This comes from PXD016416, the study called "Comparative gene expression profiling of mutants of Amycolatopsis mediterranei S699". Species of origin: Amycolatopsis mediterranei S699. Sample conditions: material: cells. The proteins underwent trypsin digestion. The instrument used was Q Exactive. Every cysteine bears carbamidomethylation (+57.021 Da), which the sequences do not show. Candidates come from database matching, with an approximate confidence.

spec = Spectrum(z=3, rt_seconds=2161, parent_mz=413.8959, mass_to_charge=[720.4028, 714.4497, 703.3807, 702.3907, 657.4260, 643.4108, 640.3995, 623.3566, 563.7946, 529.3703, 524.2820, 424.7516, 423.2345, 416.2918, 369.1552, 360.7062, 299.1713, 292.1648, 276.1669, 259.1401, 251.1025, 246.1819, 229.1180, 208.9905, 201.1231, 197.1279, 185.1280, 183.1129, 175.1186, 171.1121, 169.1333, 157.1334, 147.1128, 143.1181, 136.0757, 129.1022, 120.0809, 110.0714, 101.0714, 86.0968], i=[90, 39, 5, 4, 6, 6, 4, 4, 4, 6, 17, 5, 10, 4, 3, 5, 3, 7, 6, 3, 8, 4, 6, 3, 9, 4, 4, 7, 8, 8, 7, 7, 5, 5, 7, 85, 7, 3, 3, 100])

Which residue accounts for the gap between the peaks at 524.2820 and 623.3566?
The residue mass of valine (V) is 99.0684, which matches the gap of 99.0746.

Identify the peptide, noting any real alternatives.
LDYKPVTFTR [near certain]

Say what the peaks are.
175.1186 y1
276.1669 y2
423.2345 y3
524.2820 y4
623.3566 y5
720.4028 y6
360.7062 y6(2+)
424.7516 y7(2+)
563.7946 y9(2+)
229.1180 b2
259.1401 y2-NH3
702.3907 y6-H2O
703.3807 y6-NH3
201.1231 a2
169.1333 int. PV-CO
197.1279 int. PV
292.1648 int. YK
86.0968 immonium L/I
120.0809 immonium F
136.0757 immonium Y
Probable second peptide in the scan: IGQLGLVK, 2+, precursor 414.27. Ions: y1 147.1128, b2 171.1121, y2 246.1819, b3 299.1713, y5 529.3703, y6 657.4260, y7 714.4497